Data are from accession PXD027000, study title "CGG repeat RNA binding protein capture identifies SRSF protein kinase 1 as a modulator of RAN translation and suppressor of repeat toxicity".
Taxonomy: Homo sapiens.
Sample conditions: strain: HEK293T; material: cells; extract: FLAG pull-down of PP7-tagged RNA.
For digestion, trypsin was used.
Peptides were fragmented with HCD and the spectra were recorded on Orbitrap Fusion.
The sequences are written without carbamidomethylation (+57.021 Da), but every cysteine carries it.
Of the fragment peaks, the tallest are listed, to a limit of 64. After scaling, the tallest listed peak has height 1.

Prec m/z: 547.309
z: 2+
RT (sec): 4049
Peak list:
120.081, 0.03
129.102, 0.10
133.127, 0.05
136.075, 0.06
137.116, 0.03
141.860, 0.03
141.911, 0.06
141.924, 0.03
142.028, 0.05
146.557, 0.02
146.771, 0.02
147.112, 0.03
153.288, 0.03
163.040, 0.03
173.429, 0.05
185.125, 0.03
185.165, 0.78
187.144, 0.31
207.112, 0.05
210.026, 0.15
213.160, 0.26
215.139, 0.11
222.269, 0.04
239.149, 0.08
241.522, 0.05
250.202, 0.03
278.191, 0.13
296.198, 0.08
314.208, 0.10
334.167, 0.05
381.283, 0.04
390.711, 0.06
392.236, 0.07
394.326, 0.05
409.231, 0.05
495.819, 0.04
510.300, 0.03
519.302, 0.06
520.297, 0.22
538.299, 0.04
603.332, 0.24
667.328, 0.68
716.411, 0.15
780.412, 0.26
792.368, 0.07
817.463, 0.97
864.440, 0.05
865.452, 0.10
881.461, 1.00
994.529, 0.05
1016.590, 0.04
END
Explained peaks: 278.191: y2, 392.236: y3, 520.297: y4, 667.328: y5, 334.167: y5++, 780.412: y6, 390.711: y6++, 881.461: y7, 994.529: y8, 213.160: b2, 314.208: b3, 603.332: y5-CH4SO, 716.411: y6-CH4SO, 817.463: y7-CH4SO, 864.440: y7-NH3, 296.198: b3-H2O, 185.165: a2, 538.299: p-H2O++, 187.144: internal-IT-CO, 215.139: internal-IT
Putative peptide: VITIM[Oxidation]QNPR[Label:13C(6)] - 0.99
Modified residues: oxidation on M5 and a heavy SILAC label on R9
Calculated monoisotopic mass: 1092.6057 Da
Share of listed intensity explained: 79%
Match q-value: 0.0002
Protein: Small ribosomal subunit protein uS13 (RPS18, P62269)
Location: 67-75
Species: Homo sapiens
Measured neutral mass: 1092.603 Da
Order taken from the database: P8-R9